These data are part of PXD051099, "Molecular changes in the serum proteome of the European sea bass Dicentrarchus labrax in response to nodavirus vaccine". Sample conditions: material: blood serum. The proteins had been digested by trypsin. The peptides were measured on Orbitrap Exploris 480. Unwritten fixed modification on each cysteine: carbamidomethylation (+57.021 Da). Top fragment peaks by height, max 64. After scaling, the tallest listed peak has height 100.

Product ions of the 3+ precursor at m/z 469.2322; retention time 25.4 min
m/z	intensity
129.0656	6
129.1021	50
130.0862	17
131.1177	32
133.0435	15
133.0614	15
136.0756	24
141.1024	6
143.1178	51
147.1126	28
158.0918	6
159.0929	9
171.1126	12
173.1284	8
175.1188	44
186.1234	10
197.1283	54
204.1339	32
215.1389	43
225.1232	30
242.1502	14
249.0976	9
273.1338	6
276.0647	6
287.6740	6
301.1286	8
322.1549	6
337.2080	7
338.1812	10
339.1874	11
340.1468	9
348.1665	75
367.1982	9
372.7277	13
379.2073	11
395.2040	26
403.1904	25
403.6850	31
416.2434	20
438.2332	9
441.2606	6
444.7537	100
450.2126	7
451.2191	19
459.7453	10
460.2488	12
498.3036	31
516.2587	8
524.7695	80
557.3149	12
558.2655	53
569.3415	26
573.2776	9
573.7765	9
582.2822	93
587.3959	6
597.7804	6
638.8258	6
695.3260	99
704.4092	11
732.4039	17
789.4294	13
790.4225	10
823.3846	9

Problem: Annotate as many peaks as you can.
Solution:
133.0435  imm C(cam)
158.0918  y1-NH3+
175.1188  y1+
215.1389  a2+
225.1232  b2-H2O+
287.6740  y5++
337.2080  y6++
340.1468  b3-H2O+
372.7277  y7++
416.2434  y8++
444.7537  y9++
516.2587  y10-NH3++
524.7695  y10++
557.3149  y5-NH3+
573.2776  y11-H2O++
573.7765  y11-H2O++ iso1
582.2822  y11++
638.8258  y12++

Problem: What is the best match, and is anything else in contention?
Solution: ELDCGSAVSVGRR
Est. probability: 99%
Could also be: none

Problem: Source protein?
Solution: SRCR domain-containing protein (A0A8C4DVX8), residues 405 to 417; it is shared, with other genes numbering 2.

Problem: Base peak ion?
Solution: m/z 444.7537 represents y9++, namely the last 9 residues (GSAVSVGRR), charge 2+.

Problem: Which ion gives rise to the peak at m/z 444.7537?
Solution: m/z 444.7537 is due to y9++, that is, the last 9 residues (GSAVSVGRR), charge 2+.